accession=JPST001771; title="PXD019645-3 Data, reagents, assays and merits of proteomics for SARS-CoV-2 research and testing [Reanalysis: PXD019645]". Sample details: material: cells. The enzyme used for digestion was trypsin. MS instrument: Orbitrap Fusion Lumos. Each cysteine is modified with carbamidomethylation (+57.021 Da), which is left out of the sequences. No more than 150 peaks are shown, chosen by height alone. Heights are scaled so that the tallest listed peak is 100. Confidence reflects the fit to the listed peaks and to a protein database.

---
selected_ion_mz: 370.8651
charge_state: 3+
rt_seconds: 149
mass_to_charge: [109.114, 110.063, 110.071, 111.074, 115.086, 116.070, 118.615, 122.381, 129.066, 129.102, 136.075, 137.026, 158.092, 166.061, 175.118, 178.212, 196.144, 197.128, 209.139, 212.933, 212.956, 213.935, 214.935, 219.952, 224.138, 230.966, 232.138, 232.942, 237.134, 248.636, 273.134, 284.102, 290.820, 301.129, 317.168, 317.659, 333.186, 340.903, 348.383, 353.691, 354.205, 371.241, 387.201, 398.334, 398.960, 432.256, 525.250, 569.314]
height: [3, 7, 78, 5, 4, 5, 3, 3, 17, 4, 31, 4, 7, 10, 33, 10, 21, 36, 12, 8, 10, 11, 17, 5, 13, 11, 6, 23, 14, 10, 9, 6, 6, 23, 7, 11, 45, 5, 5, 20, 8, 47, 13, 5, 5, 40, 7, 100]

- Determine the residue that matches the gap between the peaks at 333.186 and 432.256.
  The two peaks differ by 99.070; this matches valine (V), residue mass 99.068.

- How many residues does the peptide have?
  Its length is 9 residues.

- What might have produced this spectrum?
  QIYHHVTGR
Assignment confidence: 99%

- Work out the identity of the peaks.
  [(175.12, "y1"), (232.14, "y2"), (333.19, "y3"), (432.26, "y4"), (569.31, "y5"), (353.69, "y6²⁺"), (158.09, "y1-NH3"), (224.14, "b2-H2O"), (387.20, "b3-H2O"), (525.25, "b4-NH3"), (209.14, "internal HV-CO"), (237.13, "internal HV"), (273.13, "internal YH-CO"), (301.13, "internal YH"), (110.07, "Imm-H"), (136.08, "Imm-Y"), (111.07, "Imm-H 13C")]